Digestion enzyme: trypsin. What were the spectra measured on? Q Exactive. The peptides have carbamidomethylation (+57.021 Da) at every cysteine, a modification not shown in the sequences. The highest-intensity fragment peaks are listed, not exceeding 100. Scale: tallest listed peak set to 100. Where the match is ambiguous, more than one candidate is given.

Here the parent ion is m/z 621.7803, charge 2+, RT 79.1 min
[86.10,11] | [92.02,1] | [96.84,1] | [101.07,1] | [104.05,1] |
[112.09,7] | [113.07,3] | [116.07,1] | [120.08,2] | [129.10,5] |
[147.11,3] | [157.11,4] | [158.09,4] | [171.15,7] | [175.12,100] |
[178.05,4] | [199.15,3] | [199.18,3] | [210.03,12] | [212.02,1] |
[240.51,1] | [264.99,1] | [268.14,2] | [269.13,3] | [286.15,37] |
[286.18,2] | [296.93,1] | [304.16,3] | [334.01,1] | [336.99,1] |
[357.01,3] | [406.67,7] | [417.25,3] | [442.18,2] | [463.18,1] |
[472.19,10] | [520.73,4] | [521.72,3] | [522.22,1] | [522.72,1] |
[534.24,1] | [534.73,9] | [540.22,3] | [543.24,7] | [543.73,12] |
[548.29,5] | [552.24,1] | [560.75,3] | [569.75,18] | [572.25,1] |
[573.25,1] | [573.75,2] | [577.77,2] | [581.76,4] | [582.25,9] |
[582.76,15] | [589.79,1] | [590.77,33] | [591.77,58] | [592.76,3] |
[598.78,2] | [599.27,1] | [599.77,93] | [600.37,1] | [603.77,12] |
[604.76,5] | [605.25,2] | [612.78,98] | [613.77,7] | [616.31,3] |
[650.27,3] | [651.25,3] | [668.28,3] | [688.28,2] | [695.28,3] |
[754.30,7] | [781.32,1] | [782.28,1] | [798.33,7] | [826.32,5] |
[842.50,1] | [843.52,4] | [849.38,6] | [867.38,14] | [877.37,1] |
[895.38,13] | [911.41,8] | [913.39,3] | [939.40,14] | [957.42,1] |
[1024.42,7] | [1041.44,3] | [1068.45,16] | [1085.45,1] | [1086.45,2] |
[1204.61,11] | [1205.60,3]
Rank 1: VVTMPEMIER and a calcium ion in place of two protons (+37.947 Da), position not fixed by the fragments, probable, 90%
Assigned peaks: 86.10 is Imm-L/I | 104.05 is Imm-M | 112.09 is Imm-R-NH3 | 157.11 is y1-H2O | 158.09 is y1-NH3 | 171.15 is a2 | 175.12 is y1 | 199.15 is b2 | 286.15 is y2-H2O | 304.16 is y2 | 406.67 is y6++ | 417.25 is y3 | 463.18 is y7-H2O++ | 472.19 is y7++ | 522.72 is y8++ | 548.29 is y4 | 572.25 is y9++ | 612.78 is prec-H2O++ | 695.28 is b6 | 798.33 is a7 | 826.32 is b7 | 911.41 is a8 | 939.40 is b8 | 1068.45 is b9